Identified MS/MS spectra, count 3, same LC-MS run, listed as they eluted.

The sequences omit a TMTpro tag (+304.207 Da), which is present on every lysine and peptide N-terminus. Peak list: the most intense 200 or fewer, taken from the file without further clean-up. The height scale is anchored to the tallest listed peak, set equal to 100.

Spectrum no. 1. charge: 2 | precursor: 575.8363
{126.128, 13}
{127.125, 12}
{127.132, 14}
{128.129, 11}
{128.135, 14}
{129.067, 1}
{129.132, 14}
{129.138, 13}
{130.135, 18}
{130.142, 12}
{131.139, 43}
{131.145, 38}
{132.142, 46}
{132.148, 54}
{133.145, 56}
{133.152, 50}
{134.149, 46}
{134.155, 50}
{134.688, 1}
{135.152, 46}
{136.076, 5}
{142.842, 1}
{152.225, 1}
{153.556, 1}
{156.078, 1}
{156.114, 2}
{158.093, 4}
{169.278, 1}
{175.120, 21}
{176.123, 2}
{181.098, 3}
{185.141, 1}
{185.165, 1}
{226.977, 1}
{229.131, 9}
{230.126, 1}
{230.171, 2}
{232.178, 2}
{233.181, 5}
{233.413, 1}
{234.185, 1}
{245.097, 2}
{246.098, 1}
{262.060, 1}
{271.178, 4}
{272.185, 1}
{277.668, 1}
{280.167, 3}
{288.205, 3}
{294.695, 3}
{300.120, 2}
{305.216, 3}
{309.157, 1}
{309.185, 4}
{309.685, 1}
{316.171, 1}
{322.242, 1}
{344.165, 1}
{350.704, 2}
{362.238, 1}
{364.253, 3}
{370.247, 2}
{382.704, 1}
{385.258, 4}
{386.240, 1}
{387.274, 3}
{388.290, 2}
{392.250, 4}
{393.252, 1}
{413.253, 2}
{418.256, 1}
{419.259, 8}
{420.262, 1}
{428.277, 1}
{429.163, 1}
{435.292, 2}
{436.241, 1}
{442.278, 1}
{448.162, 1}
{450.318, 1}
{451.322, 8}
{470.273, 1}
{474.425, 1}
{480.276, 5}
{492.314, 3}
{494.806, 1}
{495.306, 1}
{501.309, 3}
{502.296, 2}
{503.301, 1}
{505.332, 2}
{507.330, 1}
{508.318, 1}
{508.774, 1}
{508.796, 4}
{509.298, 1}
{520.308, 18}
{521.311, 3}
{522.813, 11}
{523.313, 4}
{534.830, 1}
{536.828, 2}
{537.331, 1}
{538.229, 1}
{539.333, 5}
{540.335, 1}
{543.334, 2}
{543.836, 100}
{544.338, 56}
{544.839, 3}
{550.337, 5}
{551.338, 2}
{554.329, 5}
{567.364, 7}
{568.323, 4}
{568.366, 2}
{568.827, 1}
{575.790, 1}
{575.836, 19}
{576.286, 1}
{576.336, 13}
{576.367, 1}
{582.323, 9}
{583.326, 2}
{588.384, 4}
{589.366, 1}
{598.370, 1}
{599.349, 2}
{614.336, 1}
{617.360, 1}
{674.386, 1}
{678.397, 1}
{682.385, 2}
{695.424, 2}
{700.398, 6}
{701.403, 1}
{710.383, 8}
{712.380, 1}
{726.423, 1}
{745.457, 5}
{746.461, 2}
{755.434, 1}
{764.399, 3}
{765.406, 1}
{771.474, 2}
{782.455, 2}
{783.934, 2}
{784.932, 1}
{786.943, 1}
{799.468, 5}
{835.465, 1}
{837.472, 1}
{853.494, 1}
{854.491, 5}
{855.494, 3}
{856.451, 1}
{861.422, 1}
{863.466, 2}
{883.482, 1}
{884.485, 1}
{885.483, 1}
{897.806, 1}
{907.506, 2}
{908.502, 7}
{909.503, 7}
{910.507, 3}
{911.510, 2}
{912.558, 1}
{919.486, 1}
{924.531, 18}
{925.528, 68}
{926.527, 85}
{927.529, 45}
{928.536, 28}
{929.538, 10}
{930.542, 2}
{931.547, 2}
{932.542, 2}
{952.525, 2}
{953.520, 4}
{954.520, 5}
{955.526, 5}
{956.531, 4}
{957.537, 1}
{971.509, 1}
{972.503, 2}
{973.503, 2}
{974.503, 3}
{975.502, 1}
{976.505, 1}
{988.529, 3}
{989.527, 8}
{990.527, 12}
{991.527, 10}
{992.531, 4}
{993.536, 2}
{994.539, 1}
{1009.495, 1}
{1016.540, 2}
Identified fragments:
| m/z | ion |
|---|---|
| 175.120 | y_1 |
| 288.205 | y_2 |
| 387.274 | y_3 |
| 392.250 | b_1 |
| 520.308 | b_2 |
| 617.360 | b_3 |
| 764.399 | b_4 |
| 863.466 | b_5 |
| 158.093 | y_1-17 |
| 271.178 | y_2-17 |
| 370.247 | y_3-17 |
| 567.364 | y_5-64 |
| 614.336 | y_5-17 |
| 695.424 | y_6-64 |
| 502.296 | b_2-18 |
| 599.349 | b_3-18 |
| 700.398 | b_4-64 |
| 799.468 | b_5-64 |
| 912.558 | b_6-64 |
| 364.253 | a_1 |
| 492.314 | a_2 |
| 589.366 | a_3 |
| 543.836 | precursor-64^2 |
| 575.836 | precursor^2 |
| 305.216 | intact tag |
| 126.128 | reporter |
| 127.125 | reporter |
| 127.132 | reporter |
| 128.129 | reporter |
| 128.135 | reporter |
| 129.132 | reporter |
| 129.138 | reporter |
| 130.135 | reporter |
| 130.142 | reporter |
| 131.139 | reporter |
| 131.145 | reporter |
| 132.142 | reporter |
| 132.148 | reporter |
| 133.145 | reporter |
| 133.152 | reporter |
| 134.149 | reporter |
| 134.155 | reporter |
| 135.152 | reporter |
| 176.123 | y_1 iso1 |
| 393.252 | b_1 iso1 |
| 503.301 | b_2-18 iso1 |
| 521.311 | b_2 iso1 |
| 544.338 | precursor-64^2 iso1 |
| 544.839 | precursor-64^2 iso2 |
| 568.366 | y_5-64 iso1 |
| 576.336 | precursor^2 iso1 |
| 701.403 | b_4-64 iso1 |
| 765.406 | b_4 iso1 |
Sequences that fit:
* SQPM(ox)VLR [0.90]
Formula: C43[13C]7H88N12[15N]2O14S
Monoisotopic mass: 1149.6501 Da
Error: +6.9 ppm

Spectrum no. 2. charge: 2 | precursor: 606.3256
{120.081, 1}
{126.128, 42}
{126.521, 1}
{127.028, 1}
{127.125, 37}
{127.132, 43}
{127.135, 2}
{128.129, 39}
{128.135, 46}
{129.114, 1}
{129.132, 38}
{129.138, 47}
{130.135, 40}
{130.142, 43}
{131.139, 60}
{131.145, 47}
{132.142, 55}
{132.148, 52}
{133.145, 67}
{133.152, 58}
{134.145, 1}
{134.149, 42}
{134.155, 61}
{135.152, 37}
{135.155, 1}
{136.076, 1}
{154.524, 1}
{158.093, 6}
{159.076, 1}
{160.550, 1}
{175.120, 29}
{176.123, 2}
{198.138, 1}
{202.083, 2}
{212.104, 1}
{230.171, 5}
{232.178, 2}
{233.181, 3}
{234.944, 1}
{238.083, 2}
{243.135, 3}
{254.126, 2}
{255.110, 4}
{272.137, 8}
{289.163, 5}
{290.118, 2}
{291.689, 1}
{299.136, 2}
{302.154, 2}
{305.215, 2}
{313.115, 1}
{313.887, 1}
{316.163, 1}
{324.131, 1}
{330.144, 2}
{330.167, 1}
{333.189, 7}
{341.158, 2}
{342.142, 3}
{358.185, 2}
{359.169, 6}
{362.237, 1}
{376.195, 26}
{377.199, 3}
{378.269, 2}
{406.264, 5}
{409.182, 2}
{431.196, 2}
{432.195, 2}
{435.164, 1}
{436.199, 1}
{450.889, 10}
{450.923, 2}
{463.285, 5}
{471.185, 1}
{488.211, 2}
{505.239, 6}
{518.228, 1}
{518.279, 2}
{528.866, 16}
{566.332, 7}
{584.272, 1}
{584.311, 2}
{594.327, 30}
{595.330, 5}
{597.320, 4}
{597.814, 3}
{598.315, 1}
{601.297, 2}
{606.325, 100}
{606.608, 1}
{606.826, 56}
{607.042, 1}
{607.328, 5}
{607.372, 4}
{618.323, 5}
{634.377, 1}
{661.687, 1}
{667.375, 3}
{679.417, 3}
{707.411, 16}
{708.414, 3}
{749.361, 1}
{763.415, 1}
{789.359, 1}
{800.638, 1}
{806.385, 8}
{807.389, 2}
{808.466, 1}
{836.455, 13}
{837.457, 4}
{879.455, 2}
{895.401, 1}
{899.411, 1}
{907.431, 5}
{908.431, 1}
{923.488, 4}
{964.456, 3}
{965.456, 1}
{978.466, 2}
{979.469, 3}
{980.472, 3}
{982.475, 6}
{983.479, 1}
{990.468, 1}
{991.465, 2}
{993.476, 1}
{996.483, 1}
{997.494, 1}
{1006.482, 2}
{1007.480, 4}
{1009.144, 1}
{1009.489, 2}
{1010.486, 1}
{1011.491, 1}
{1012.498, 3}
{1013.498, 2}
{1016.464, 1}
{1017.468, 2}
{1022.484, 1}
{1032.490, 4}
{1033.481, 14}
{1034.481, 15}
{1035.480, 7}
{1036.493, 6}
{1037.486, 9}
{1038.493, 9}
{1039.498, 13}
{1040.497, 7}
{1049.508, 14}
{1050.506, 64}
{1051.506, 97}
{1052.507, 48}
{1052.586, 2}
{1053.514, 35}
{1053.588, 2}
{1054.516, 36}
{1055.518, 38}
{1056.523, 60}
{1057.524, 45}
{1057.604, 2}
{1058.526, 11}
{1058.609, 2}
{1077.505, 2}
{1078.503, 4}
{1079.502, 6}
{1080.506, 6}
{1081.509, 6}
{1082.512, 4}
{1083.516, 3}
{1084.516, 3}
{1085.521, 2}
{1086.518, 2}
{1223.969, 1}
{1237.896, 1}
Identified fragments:
| m/z | ion |
|---|---|
| 175.120 | y_1 |
| 289.163 | y_2 |
| 376.195 | y_3 |
| 505.239 | y_4 |
| 618.323 | y_5 |
| 749.361 | y_6 |
| 806.385 | y_7 |
| 406.264 | b_1 |
| 463.285 | b_2 |
| 594.327 | b_3 |
| 707.411 | b_4 |
| 836.455 | b_5 |
| 923.488 | b_6 |
| 158.093 | y_1-17 |
| 272.137 | y_2-17 |
| 358.185 | y_3-18 |
| 359.169 | y_3-17 |
| 488.211 | y_4-17 |
| 601.297 | y_5-17 |
| 789.359 | y_7-17 |
| 378.269 | a_1 |
| 566.332 | a_3 |
| 679.417 | a_4 |
| 597.320 | precursor-18^2 |
| 597.814 | precursor-17^2 |
| 606.325 | precursor^2 |
| 302.154 | internal-GMI |
| 330.167 | internal-IES |
| 431.196 | internal-GMIE |
| 129.114 | immonium R |
| 305.215 | intact tag |
| 126.128 | reporter |
| 127.125 | reporter |
| 127.132 | reporter |
| 127.135 | reporter |
| 128.129 | reporter |
| 128.135 | reporter |
| 129.132 | reporter |
| 129.138 | reporter |
| 130.135 | reporter |
| 130.142 | reporter |
| 131.139 | reporter |
| 131.145 | reporter |
| 132.142 | reporter |
| 132.148 | reporter |
| 133.145 | reporter |
| 133.152 | reporter |
| 134.145 | reporter |
| 134.149 | reporter |
| 134.155 | reporter |
| 135.152 | reporter |
| 135.155 | reporter |
| 176.123 | y_1 iso1 |
| 377.199 | y_3 iso1 |
| 595.330 | b_3 iso1 |
| 598.315 | precursor-17^2 iso1 |
| 606.826 | precursor^2 iso1 |
| 607.328 | precursor^2 iso2 |
| 708.414 | b_4 iso1 |
| 807.389 | y_7 iso1 |
| 837.457 | b_5 iso1 |
Sequences that fit:
* TGMIESNR [0.99]
Formula: C43[13C]7H87N13[15N]2O17S
Monoisotopic mass: 1210.6301 Da
Error: +5.4 ppm

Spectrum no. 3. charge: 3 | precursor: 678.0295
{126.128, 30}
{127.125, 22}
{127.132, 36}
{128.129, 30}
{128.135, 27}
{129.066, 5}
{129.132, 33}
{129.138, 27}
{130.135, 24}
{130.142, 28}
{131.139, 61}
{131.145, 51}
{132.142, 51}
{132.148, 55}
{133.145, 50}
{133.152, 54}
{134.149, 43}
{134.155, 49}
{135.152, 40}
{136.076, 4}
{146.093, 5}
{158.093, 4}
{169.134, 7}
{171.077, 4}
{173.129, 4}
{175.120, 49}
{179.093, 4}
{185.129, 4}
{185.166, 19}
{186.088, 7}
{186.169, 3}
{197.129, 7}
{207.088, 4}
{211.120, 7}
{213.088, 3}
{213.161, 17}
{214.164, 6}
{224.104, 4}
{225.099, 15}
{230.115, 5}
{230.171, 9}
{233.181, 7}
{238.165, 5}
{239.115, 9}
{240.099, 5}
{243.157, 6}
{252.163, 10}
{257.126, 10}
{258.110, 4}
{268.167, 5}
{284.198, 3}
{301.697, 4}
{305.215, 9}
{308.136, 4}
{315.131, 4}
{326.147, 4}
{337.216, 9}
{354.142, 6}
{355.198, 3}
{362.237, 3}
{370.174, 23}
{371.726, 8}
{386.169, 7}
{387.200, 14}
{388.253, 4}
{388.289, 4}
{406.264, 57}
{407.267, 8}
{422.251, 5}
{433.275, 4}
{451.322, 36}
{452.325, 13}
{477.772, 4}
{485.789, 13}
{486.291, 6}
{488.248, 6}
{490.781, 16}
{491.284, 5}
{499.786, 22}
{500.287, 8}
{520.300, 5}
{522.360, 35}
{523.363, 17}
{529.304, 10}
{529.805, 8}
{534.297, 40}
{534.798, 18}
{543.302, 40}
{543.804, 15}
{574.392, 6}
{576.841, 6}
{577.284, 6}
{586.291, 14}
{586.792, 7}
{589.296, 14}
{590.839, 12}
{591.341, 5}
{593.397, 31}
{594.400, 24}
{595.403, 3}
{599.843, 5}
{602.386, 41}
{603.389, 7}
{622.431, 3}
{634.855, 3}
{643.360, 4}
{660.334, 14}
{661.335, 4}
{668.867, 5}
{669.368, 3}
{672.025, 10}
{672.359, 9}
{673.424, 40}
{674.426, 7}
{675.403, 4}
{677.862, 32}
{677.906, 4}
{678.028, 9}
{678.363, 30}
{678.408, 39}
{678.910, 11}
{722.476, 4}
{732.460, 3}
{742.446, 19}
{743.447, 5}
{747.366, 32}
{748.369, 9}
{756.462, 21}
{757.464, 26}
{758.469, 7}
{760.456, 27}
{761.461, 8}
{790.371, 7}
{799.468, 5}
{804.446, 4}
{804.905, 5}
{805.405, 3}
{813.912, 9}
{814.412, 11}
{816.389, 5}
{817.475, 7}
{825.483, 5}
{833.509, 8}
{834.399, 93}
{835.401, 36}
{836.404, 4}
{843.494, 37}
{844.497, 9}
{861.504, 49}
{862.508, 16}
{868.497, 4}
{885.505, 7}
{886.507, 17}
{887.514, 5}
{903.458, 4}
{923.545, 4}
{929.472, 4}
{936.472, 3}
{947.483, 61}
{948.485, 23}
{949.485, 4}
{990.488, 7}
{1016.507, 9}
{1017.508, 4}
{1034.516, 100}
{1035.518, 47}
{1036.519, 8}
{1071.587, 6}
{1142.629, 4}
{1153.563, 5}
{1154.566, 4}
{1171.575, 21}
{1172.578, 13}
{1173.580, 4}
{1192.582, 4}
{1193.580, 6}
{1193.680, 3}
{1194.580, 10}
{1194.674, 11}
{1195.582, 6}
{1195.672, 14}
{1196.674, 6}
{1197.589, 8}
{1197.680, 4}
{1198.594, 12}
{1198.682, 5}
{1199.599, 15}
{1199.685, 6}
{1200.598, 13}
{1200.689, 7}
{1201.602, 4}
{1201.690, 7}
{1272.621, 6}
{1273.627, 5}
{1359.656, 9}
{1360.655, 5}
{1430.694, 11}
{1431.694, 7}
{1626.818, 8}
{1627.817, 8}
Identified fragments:
| m/z | ion |
|---|---|
| 175.120 | y_1 |
| 387.200 | y_3 |
| 488.248 | y_4 |
| 589.296 | y_5 |
| 660.334 | y_6 |
| 747.366 | y_7 |
| 834.399 | y_8 |
| 947.483 | y_9 |
| 1034.516 | y_10 |
| 1171.575 | y_11 |
| 586.291 | y_11^2 |
| 1272.621 | y_12 |
| 1359.656 | y_13 |
| 1430.694 | y_14 |
| 1626.818 | y_16 |
| 813.912 | y_16^2 |
| 406.264 | b_1 |
| 602.386 | b_3 |
| 673.424 | b_4 |
| 760.456 | b_5 |
| 861.504 | b_6 |
| 499.786 | b_7^2 |
| 543.302 | b_8^2 |
| 1198.682 | b_9 |
| 599.843 | b_9^2 |
| 643.360 | b_10^2 |
| 158.093 | y_1-17 |
| 370.174 | y_3-17 |
| 816.389 | y_8-18 |
| 1016.507 | y_10-18 |
| 1153.563 | y_11-18 |
| 577.284 | y_11-18^2 |
| 804.905 | y_16-18^2 |
| 742.446 | b_5-18 |
| 843.494 | b_6-18 |
| 490.781 | b_7-18^2 |
| 534.297 | b_8-18^2 |
| 590.839 | b_9-18^2 |
| 574.392 | a_3 |
| 732.460 | a_5 |
| 833.509 | a_6 |
| 672.025 | precursor-18^3 |
| 678.028 | precursor^3 |
| 169.134 | internal-PV-28 |
| 197.129 | internal-PV |
| 207.088 | internal-HS-18 |
| 211.120 | internal-TH-28 |
| 213.088 | internal-PD |
| 225.099 | internal-HS |
| 239.115 | internal-TH |
| 268.167 | internal-PVA |
| 308.136 | internal-STH-18 |
| 326.147 | internal-STH |
| 355.198 | internal-PVAS |
| 305.215 | intact tag |
| 126.128 | reporter |
| 127.125 | reporter |
| 127.132 | reporter |
| 128.129 | reporter |
| 128.135 | reporter |
| 129.132 | reporter |
| 129.138 | reporter |
| 130.135 | reporter |
| 130.142 | reporter |
| 131.139 | reporter |
| 131.145 | reporter |
| 132.142 | reporter |
| 132.148 | reporter |
| 133.145 | reporter |
| 133.152 | reporter |
| 134.149 | reporter |
| 134.155 | reporter |
| 135.152 | reporter |
| 407.267 | b_1 iso1 |
| 491.284 | b_7-18^2 iso1 |
| 500.287 | b_7^2 iso1 |
| 534.798 | b_8-18^2 iso1 |
| 543.804 | b_8^2 iso1 |
| 586.792 | y_11^2 iso1 |
| 591.341 | b_9-18^2 iso1 |
| 603.389 | b_3 iso1 |
| 661.335 | y_6 iso1 |
| 672.359 | precursor-18^3 iso1 |
| 674.426 | b_4 iso1 |
| 743.447 | b_5-18 iso1 |
| 748.369 | y_7 iso1 |
| 761.461 | b_5 iso1 |
| 805.405 | y_16-18^2 iso1 |
| 814.412 | y_16^2 iso1 |
| 835.401 | y_8 iso1 |
| 836.404 | y_8 iso2 |
| 844.497 | b_6-18 iso1 |
| 862.508 | b_6 iso1 |
| 948.485 | y_9 iso1 |
| 949.485 | y_9 iso2 |
| 1017.508 | y_10-18 iso1 |
| 1035.518 | y_10 iso1 |
| 1036.519 | y_10 iso2 |
| 1154.566 | y_11-18 iso1 |
| 1172.578 | y_11 iso1 |
| 1173.580 | y_11 iso2 |
| 1199.685 | b_9 iso1 |
| 1200.689 | b_9 iso2 |
| 1201.690 | b_9 iso3 |
| 1273.627 | y_12 iso1 |
| 1360.655 | y_13 iso1 |
| 1431.694 | y_14 iso1 |
| 1627.817 | y_16 iso1 |
Sequences that fit:
* TPVASTHSISSATTPDR [0.99]
Formula: C79[13C]7H143N23[15N]2O31
Monoisotopic mass: 2031.0557 Da
Error: +5.4 ppm

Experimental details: In terms of species, the sample is from Mus musculus. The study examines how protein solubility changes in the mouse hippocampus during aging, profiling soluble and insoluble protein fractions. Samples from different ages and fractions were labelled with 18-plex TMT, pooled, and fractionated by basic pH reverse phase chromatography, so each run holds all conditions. Hippocampal tissue fractions run on short gels, in-gel trypsin digestion, TMT18-plex labelling, pooled, basic pH RP fractionation, nano C18 90 min gradient LC-MS/MS on Orbitrap Exploris 480, data-dependent HCD. Sample conditions: run type: fraction series; material: hippocampus; fraction: 34. Digestion protease: trypsin. The instrument was Orbitrap Exploris 480, and the fragmentation method was HCD.